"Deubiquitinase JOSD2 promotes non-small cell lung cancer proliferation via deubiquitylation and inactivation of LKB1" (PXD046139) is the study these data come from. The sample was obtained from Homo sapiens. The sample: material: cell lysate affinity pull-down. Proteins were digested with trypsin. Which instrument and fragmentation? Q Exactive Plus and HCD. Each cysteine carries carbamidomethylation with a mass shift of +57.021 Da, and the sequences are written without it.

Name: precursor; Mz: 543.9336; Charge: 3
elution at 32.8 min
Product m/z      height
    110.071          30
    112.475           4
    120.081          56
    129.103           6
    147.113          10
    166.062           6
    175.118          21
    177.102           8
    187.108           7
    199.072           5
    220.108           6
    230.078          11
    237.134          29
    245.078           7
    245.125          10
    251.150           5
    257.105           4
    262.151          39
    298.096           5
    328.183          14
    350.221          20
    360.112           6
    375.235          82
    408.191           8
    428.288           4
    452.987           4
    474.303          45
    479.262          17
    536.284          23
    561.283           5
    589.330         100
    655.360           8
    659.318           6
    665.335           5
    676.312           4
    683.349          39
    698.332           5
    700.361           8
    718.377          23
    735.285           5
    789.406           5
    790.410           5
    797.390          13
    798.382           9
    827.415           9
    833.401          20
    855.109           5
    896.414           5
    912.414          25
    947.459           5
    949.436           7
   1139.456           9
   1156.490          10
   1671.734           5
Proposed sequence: VHLEGFNDEDVISR
Conf.: 0.99
Elemental formula: C70H108N20O25
Monoisotopic mass: 1628.7794 Da
Error: -0.3 ppm
Source protein: Afadin- and alpha-actinin-binding protein (SSX2IP, Q9Y2D8)
Position in protein: 363-376
Neutral mass: 1628.779 Da
Residues whose order the peaks leave open: V1-H2
Fragment ions: 110.07 = imm H | 120.08 = imm F | 175.12 = y1+ | 230.08 = internal ND | 237.13 = b2+ | 245.08 = internal DE | 245.13 = y2-NH3+ | 251.15 = internal HL | 262.15 = y2+ | 350.22 = b3+ | 375.24 = y3+ | 408.19 = y7-H2O++ | 474.30 = y4+ | 479.26 = b4+ | 536.28 = b5+ | 589.33 = y5+ | 655.36 = a6+ | 665.34 = b6-H2O+ | 676.31 = b12-NH3++ | 683.35 = b6+ | 700.36 = y6-H2O+ | 718.38 = y6+ | 797.39 = b7+ | 833.40 = y7+ | 912.41 = b8+ | 947.46 = y8+ | 1139.46 = b10-NH3+ | 1156.49 = b10+